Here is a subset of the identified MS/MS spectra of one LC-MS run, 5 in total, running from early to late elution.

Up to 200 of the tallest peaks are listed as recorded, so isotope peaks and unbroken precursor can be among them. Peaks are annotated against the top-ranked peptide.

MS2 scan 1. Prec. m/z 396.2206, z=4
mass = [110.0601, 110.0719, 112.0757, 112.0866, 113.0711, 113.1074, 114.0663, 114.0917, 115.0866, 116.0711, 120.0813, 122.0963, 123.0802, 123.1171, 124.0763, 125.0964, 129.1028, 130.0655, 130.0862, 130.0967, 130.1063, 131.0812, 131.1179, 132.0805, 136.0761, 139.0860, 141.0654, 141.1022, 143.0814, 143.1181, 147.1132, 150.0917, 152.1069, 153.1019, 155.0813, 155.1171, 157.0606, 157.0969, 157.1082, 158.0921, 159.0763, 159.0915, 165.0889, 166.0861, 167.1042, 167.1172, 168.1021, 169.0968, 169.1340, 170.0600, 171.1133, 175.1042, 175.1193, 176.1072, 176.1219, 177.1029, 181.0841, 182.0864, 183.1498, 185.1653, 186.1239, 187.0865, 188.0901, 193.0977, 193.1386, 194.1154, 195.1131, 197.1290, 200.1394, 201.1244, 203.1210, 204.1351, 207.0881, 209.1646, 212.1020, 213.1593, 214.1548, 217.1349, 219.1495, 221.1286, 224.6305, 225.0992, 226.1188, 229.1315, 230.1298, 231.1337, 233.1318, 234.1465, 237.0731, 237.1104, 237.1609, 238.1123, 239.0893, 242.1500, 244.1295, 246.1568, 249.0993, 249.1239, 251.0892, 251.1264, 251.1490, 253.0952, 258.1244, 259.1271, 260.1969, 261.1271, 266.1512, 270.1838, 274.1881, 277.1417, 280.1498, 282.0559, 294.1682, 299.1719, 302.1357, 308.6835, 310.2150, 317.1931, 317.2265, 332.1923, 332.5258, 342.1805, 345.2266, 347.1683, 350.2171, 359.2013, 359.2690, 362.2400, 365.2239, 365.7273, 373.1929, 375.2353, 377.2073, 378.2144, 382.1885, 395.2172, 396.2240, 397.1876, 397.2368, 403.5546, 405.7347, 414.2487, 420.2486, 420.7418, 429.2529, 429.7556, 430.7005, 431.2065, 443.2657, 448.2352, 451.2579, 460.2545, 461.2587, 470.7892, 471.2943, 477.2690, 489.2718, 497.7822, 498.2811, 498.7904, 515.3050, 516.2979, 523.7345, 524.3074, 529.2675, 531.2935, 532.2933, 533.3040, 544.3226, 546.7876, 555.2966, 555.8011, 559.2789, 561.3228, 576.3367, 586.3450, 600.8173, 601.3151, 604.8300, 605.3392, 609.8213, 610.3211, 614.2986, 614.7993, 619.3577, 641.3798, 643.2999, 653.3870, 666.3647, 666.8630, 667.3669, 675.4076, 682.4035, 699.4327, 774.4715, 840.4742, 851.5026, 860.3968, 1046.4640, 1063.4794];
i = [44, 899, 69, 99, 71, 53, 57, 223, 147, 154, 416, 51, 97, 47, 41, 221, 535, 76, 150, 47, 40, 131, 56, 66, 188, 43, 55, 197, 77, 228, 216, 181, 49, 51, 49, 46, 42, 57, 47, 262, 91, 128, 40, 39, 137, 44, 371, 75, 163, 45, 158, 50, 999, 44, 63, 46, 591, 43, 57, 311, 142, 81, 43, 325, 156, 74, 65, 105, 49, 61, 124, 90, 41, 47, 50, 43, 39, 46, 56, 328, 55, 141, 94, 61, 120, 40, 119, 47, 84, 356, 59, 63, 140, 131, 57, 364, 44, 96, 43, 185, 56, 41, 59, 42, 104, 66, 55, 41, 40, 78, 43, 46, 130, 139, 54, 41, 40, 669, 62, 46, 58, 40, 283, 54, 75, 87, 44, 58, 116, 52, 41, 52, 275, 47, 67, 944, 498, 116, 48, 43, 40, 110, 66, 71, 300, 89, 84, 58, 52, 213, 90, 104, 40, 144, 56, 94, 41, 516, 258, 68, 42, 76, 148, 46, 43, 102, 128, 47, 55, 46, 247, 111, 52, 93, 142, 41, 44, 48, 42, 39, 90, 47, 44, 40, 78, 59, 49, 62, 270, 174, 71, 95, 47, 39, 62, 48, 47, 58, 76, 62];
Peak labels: {"110.0719": "Imm-H", "112.0866": "Imm-R-NH3", "157.1082": "y_1-H2O", "158.0921": "y_1-NH3", "175.1193": "y_1", "176.1219": "y_1 isotope", "197.1290": "b_2-CH4SO", "233.1318": "a_2", "261.1271": "b_2", "274.1881": "y_2", "308.6835": "y_5++", "310.2150": "b_3-CH4SO", "332.1923": "y_8+++", "345.2266": "y_3", "365.2239": "y_6++", "365.7273": "y_6++ isotope", "403.5546": "y_10+++", "420.2486": "y_7-H2O++", "420.7418": "y_7-NH3++", "429.2529": "y_7++", "429.7556": "y_7++ isotope", "460.2545": "y_4", "461.2587": "y_4 isotope", "489.2718": "y_8-NH3++", "497.7822": "y_8++", "498.2811": "y_8++ isotope", "524.3074": "b_5-CH4SO", "546.7876": "y_9-NH3++", "555.2966": "y_9++", "555.8011": "y_9++ isotope", "604.8300": "y_10++", "840.4742": "y_7-NH3"}
Potential peptides: {"M[Oxidation]ILVDHQIRDAVR": "secure, 98%"}
PTMs: oxidation on M1
Matched intensity: 22%
Backbone bonds with an ion: 11 of 12
Taxon: Nitrospira moscoviensis
Looks chimeric with: LGLQVVVDKSK (3+, m/z 395.91): y_1 147.1132, b_2 171.1133, y_2 234.1465, y_3 362.2400, y_4 477.2690, y_5 576.3367, y_6 675.4076, y_7 774.4715

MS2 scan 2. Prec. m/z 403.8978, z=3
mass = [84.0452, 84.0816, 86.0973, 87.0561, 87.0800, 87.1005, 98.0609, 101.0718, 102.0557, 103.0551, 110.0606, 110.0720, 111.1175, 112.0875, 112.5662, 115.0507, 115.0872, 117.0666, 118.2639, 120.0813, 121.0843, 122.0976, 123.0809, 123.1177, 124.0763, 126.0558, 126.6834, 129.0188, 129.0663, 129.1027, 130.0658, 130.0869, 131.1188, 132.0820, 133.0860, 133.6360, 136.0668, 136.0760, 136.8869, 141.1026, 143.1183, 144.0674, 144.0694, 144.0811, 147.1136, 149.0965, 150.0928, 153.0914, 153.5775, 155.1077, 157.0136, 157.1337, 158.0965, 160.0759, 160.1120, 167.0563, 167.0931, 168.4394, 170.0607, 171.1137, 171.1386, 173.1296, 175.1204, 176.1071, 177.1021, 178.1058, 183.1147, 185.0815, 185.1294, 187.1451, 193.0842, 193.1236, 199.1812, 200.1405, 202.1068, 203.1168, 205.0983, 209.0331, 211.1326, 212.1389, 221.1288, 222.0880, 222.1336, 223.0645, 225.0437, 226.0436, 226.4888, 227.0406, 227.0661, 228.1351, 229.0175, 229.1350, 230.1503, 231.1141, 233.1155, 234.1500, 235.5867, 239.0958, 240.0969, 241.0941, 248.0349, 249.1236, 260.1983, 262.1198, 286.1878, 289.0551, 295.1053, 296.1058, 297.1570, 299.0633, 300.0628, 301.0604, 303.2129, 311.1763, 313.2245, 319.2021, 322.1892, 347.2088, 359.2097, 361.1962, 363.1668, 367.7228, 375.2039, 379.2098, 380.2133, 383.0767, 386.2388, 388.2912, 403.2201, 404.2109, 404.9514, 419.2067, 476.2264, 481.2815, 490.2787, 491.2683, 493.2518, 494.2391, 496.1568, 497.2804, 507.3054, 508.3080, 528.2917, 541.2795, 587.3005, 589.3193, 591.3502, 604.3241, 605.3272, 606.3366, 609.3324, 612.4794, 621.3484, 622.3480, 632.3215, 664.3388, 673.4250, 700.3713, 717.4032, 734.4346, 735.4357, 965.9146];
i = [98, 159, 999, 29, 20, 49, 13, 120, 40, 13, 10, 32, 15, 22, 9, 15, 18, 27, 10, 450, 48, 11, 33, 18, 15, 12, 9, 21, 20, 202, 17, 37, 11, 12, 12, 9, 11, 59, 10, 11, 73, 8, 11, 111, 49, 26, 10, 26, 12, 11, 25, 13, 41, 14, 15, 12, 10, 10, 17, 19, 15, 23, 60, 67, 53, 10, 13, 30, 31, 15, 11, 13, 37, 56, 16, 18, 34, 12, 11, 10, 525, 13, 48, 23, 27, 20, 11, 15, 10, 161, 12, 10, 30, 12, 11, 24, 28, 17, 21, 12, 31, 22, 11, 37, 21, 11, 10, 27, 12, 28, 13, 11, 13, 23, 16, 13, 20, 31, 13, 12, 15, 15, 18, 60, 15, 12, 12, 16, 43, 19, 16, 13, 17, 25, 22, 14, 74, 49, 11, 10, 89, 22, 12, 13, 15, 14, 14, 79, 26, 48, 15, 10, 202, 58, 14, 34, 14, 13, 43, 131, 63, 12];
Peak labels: {"84.0816": "Imm-K-NH3", "86.0973": "Imm-L/I", "87.0561": "Imm-N", "87.1005": "Imm-L/I isotope", "112.0875": "Imm-R-NH3", "115.0507": "internal GG", "120.0813": "Imm-F", "121.0843": "Imm-F isotope", "129.1027": "y_1-H2O", "130.0869": "y_1-NH3", "143.1183": "internal GI-CO", "147.1136": "y_1", "171.1137": "internal GI", "177.1021": "internal FG-CO", "178.1058": "internal FG-CO isotope", "200.1405": "internal IN-CO", "205.0983": "internal FG", "221.1288": "a_2", "222.1336": "a_2 isotope", "228.1351": "internal IN", "231.1141": "b_2-H2O", "249.1236": "b_2", "262.1198": "internal FGG", "286.1878": "y_2-NH3", "303.2129": "y_2", "311.1763": "y_5++", "359.2097": "y_6-NH3++", "361.1962": "internal GFR", "363.1668": "b_4", "367.7228": "y_6++", "375.2039": "internal FGGI", "481.2815": "y_9++", "490.2787": "y_4-NH3", "507.3054": "y_4", "508.3080": "y_4 isotope", "604.3241": "y_5-NH3", "605.3272": "y_5-NH3 isotope", "621.3484": "y_5", "622.3480": "y_5 isotope", "717.4032": "y_6-NH3", "734.4346": "y_6", "735.4357": "y_6 isotope"}
Potential peptides: {"TFGGIINGFRK": "secure, 99%"}
PTMs: none
Matched intensity: 61%
Backbone bonds with an ion: 7 of 10
Taxon: Nitrospira moscoviensis

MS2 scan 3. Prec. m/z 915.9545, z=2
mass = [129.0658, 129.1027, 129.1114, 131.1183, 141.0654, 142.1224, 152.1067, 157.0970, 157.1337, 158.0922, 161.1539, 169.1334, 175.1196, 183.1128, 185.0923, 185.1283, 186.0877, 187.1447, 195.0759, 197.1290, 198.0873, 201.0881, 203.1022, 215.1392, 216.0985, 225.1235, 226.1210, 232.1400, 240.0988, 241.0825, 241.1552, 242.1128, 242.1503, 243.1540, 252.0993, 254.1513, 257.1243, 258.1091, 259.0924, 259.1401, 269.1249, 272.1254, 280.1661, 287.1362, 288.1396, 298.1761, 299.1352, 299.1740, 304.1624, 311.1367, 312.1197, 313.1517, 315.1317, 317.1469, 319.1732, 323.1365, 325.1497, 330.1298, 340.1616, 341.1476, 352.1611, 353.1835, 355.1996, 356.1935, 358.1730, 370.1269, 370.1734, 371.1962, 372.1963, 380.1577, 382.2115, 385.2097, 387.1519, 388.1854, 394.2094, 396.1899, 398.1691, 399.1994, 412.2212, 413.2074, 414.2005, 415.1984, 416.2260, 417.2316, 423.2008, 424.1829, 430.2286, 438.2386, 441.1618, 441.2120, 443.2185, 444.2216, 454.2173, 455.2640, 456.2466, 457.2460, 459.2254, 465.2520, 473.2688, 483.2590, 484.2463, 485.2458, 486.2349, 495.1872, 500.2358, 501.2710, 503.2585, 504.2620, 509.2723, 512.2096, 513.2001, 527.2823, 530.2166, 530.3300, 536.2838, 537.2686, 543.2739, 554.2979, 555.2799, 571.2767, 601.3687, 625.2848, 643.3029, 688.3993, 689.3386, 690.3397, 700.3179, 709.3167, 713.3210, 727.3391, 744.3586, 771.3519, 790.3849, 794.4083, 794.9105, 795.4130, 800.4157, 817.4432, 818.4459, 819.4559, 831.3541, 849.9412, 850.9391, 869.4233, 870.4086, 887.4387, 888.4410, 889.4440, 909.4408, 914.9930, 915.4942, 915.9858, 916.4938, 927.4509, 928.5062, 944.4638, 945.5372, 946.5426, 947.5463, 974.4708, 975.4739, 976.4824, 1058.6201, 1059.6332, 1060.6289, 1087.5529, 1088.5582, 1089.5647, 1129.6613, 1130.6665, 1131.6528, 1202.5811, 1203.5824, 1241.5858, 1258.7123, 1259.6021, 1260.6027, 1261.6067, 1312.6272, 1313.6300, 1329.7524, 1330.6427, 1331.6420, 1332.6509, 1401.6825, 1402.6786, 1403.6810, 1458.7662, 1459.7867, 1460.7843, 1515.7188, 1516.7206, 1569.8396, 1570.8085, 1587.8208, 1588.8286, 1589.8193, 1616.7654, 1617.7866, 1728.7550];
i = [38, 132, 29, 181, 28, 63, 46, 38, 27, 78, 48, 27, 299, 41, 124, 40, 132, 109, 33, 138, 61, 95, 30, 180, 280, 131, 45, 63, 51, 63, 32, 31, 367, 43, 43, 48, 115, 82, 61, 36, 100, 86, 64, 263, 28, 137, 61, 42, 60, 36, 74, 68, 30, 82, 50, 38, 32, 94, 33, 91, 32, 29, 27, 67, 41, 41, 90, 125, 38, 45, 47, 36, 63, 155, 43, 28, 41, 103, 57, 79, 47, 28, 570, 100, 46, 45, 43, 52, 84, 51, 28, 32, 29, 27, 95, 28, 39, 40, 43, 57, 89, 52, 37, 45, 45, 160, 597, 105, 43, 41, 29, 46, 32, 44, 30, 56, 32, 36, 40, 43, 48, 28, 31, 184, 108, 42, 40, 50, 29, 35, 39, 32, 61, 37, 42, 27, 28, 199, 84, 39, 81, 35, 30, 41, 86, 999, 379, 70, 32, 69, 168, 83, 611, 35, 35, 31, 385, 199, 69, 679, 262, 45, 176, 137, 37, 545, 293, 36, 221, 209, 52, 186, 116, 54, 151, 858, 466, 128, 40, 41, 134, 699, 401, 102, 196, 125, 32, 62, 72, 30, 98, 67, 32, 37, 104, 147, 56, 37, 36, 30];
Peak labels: {"129.0658": "internal AG", "157.0970": "internal SP-CO", "158.0922": "y_1-NH3", "175.1196": "y_1", "185.0923": "internal SP", "186.0877": "internal NA", "187.1447": "a_2", "197.1290": "b_2-H2O", "198.0873": "internal TN-H2O", "203.1022": "internal TT", "215.1392": "b_2", "216.0985": "internal TN", "232.1400": "y_2", "242.1128": "internal PSG", "257.1243": "internal NAA", "269.1249": "internal TNA-H2O", "272.1254": "internal SPS", "287.1362": "internal TNA", "288.1396": "internal TNA isotope", "298.1761": "b_3-H2O", "299.1352": "internal TTN-H2O", "315.1317": "internal AAGD", "317.1469": "internal TTN", "319.1732": "y_3", "358.1730": "internal TNAA", "388.1854": "internal TTNA", "399.1994": "y_4-NH3", "412.2212": "b_4-H2O", "413.2074": "b_4-NH3", "416.2260": "y_4", "417.2316": "y_4 isotope", "430.2286": "b_4", "483.2590": "b_5-H2O", "484.2463": "b_5-NH3", "485.2458": "b_5-NH3 isotope", "486.2349": "y_5-NH3", "501.2710": "b_5", "503.2585": "y_5", "504.2620": "y_5 isotope", "554.2979": "b_6-H2O", "555.2799": "b_6-NH3", "689.3386": "y_6", "690.3397": "y_6 isotope", "744.3586": "b_8", "790.3849": "y_7", "869.4233": "y_8-H2O", "870.4086": "y_8-NH3", "887.4387": "y_8", "888.4410": "y_8 isotope", "889.4440": "y_8 2nd isotope", "927.4509": "b_10-NH3", "944.4638": "b_10", "974.4708": "y_9", "975.4739": "y_9 isotope", "976.4824": "y_9 2nd isotope", "1087.5529": "y_10", "1088.5582": "y_10 isotope", "1089.5647": "y_10 2nd isotope", "1202.5811": "y_11", "1203.5824": "y_11 isotope", "1241.5858": "y_12-H2O", "1259.6021": "y_12", "1260.6027": "y_12 isotope", "1261.6067": "y_12 2nd isotope", "1312.6272": "y_13-H2O", "1313.6300": "y_13-H2O isotope", "1330.6427": "y_13", "1331.6420": "y_13 isotope", "1332.6509": "y_13 2nd isotope", "1401.6825": "y_14", "1402.6786": "y_14 isotope", "1403.6810": "y_14 2nd isotope", "1515.7188": "y_15", "1516.7206": "y_15 isotope", "1616.7654": "y_16"}
Potential peptides: {"LTTNAAGDLSPTWSPSGR": "secure, 99%"}
PTMs: none
Matched intensity: 58%
Backbone bonds with an ion: 16 of 17
Taxon: Nitrospira moscoviensis
Looks chimeric with: LQEEAEAIKESALLER (2+, m/z 914.99): b_2 242.1503, y_2 304.1624, b_3 371.1962, b_4 500.2358, y_4 530.3300, b_5 571.2767, y_5 601.3687, y_6 688.3993, b_6 700.3179, b_7 771.3519, y_7 817.4432, y_8 945.5372, y_9 1058.6201, y_10 1129.6613, y_14 1587.8208

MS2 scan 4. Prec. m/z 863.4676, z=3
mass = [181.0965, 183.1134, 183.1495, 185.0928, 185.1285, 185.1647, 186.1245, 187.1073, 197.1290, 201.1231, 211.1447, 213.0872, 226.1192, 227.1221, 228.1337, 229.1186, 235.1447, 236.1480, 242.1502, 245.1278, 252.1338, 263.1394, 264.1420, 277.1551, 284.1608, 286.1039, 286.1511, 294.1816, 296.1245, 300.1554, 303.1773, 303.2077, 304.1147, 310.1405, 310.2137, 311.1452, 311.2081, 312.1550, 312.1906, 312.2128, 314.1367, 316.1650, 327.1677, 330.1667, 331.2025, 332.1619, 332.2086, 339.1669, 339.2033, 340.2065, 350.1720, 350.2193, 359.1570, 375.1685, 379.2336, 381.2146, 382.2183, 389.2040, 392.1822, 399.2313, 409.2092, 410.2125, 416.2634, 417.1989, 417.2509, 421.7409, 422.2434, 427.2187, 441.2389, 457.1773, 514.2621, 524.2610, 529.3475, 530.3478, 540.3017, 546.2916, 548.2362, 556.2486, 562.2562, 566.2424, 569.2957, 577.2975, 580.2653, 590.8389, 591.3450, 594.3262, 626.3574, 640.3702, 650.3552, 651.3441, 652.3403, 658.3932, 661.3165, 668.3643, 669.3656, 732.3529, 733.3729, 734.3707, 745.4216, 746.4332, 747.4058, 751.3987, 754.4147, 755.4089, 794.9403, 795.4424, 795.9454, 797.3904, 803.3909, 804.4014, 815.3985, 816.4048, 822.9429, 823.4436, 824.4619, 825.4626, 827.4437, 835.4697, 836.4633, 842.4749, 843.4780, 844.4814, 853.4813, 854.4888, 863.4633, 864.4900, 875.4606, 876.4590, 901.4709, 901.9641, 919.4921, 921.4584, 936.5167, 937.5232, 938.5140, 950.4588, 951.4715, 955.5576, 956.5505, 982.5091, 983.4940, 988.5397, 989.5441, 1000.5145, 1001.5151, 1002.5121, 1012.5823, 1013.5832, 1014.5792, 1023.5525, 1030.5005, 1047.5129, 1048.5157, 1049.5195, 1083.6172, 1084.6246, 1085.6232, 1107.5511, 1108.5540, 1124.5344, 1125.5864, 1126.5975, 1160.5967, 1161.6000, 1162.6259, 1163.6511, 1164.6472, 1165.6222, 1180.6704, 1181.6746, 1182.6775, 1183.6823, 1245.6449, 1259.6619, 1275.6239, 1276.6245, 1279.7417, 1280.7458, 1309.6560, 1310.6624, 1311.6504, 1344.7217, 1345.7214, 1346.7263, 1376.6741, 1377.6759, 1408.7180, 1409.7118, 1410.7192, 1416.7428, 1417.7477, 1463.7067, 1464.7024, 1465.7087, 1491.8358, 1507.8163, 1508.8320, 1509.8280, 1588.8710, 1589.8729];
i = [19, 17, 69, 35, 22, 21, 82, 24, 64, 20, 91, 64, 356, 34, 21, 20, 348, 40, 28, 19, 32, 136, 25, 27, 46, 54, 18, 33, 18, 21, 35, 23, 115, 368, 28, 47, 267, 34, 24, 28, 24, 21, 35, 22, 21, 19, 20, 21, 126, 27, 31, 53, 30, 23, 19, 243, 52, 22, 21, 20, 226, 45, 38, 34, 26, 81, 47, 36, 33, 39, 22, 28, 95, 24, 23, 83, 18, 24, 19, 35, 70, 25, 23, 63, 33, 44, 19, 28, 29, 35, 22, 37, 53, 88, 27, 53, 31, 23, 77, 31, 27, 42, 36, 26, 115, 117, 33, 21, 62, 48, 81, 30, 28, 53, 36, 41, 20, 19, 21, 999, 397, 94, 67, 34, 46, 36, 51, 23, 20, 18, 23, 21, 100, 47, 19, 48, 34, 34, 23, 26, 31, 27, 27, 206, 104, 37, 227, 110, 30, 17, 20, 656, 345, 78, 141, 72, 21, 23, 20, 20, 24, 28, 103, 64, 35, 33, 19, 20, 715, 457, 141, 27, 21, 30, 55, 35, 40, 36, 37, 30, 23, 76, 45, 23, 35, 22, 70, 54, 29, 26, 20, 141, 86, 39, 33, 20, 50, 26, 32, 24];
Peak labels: {"186.1245": "b_2", "226.1192": "internal PAG", "227.1221": "internal PAG isotope", "242.1502": "internal AGL", "286.1511": "y_2-NH3", "294.1816": "internal PLT-H2O", "296.1245": "internal PSE-H2O", "303.1773": "y_2", "310.1405": "internal PPD", "311.1452": "internal PPD isotope", "312.1550": "internal PDV", "312.1906": "internal PLT", "314.1367": "internal PSE", "330.1667": "internal SEL", "339.2033": "internal PAGL", "340.2065": "internal PAGL isotope", "359.1570": "internal TEQ", "375.1685": "internal QVM[Oxidation]", "379.2336": "b_4-NH3", "409.2092": "internal PPDV", "410.2125": "internal PPDV isotope", "416.2634": "y_3", "421.7409": "y_7++", "422.2434": "y_7++ isotope", "427.2187": "internal LPSE", "441.2389": "internal PLTE", "457.1773": "internal M[Oxidation]PPD", "529.3475": "y_4", "530.3478": "y_4 isotope", "540.3017": "internal PSELL", "569.2957": "internal PLTEQ", "577.2975": "internal PPDVPA", "590.8389": "y_11++", "591.3450": "y_11++ isotope", "626.3574": "b_6", "640.3702": "y_12++", "658.3932": "y_5", "668.3643": "internal PLTEQV", "669.3656": "internal PLTEQV isotope", "745.4216": "y_6", "754.4147": "b_7", "794.9403": "y_15++", "795.4424": "y_15++ isotope", "795.9454": "y_15++ 2nd isotope", "824.4619": "y_7-H2O", "835.4697": "b_8-H2O", "842.4749": "y_7", "843.4780": "y_7 isotope", "844.4814": "y_7 2nd isotope", "853.4813": "b_8", "854.4888": "b_8 isotope", "863.4633": "precursor+++", "936.5167": "b_9-CH4SO", "937.5232": "b_9-CH4SO isotope", "955.5576": "y_8", "982.5091": "b_9-H2O", "983.4940": "b_9-NH3", "1000.5145": "b_9", "1001.5151": "b_9 isotope", "1002.5121": "b_9 2nd isotope", "1012.5823": "y_9", "1013.5832": "y_9 isotope", "1014.5792": "y_9 2nd isotope", "1083.6172": "y_10", "1084.6246": "y_10 isotope", "1085.6232": "y_10 2nd isotope", "1163.6511": "y_11-NH3", "1164.6472": "y_11-NH3 isotope", "1180.6704": "y_11", "1181.6746": "y_11 isotope", "1182.6775": "y_11 2nd isotope", "1183.6823": "y_11 3rd isotope", "1245.6449": "b_12-CH4SO", "1279.7417": "y_12", "1280.7458": "y_12 isotope", "1309.6560": "b_12", "1310.6624": "b_12 isotope", "1344.7217": "b_13-CH4SO", "1345.7214": "b_13-CH4SO isotope", "1346.7263": "b_13-CH4SO 2nd isotope", "1408.7180": "b_13", "1409.7118": "b_13 isotope", "1410.7192": "b_13 2nd isotope", "1588.8710": "y_15", "1589.8729": "y_15 isotope"}
Potential peptides: {"GKPLTEQVM[Oxidation]PPDVPAGLPSELLQR": "secure, 99%"}
PTMs: oxidation on M9
Matched intensity: 56%
Backbone bonds with an ion: 16 of 23
Taxon: Nitrospira moscoviensis

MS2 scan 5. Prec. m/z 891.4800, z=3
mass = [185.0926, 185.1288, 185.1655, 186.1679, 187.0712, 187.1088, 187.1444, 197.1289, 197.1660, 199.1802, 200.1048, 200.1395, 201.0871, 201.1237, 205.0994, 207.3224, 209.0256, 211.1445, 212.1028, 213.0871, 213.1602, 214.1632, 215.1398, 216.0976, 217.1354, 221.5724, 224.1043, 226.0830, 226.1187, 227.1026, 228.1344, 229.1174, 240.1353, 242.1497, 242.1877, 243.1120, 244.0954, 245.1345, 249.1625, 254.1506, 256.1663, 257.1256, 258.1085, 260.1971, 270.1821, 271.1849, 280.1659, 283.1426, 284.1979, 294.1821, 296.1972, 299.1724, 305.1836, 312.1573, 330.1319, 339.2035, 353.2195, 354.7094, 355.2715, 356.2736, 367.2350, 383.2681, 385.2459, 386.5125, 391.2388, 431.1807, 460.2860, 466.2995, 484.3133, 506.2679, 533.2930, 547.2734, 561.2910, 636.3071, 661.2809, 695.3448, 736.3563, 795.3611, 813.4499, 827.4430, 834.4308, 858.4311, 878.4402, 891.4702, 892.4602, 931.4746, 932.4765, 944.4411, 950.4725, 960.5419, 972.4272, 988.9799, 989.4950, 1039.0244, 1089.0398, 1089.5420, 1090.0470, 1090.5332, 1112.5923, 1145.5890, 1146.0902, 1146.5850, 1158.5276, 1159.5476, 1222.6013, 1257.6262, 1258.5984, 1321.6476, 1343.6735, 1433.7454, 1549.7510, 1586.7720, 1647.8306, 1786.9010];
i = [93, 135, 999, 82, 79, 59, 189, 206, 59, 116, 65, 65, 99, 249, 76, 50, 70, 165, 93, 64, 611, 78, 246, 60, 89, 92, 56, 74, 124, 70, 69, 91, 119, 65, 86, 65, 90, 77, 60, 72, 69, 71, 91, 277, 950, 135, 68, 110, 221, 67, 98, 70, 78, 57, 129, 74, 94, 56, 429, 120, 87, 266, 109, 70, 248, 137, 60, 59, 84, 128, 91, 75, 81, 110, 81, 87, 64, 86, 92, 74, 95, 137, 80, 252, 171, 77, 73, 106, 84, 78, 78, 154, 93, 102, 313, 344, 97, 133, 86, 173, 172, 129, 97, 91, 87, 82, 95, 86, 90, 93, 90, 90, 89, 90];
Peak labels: {"185.1655": "a_2", "186.1679": "a_2 isotope", "213.1602": "b_2", "214.1632": "b_2 isotope", "242.1877": "a_3", "260.1971": "y_2", "270.1821": "b_3", "271.1849": "b_3 isotope", "284.1979": "internal GII", "330.1319": "internal VDD", "355.2715": "a_4", "356.2736": "a_4 isotope", "383.2681": "b_4", "385.2459": "internal GIIT", "391.2388": "y_3", "431.1807": "internal TVDD", "506.2679": "y_4", "736.3563": "y_6", "931.4746": "y_16++", "988.9799": "y_17++", "1089.0398": "y_19++", "1089.5420": "y_19++ isotope", "1090.0470": "y_19++ 2nd isotope", "1145.5890": "y_20++", "1146.0902": "y_20++ isotope", "1146.5850": "y_20++ 2nd isotope", "1433.7454": "y_12", "1647.8306": "y_14"}
Potential peptides: {"LVGIITVDDVVDVIREEATEDMLK": "secure, 99%"}
PTMs: none
Matched intensity: 45%
Backbone bonds with an ion: 12 of 23
Taxon: Nitrospira moscoviensis

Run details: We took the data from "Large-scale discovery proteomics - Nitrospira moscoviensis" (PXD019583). Species: Nitrospira moscoviensis. Recorded for this sample: strain: M-1; genome: NZ_CP011801.1; material: cells; medium: NOB mineral salts medium with nitrite; setting: membrane bioreactor, steady state; extract: membrane protein fraction (DDM solubilised). The digest was prepared with trypsin. The instrument used was Q Exactive.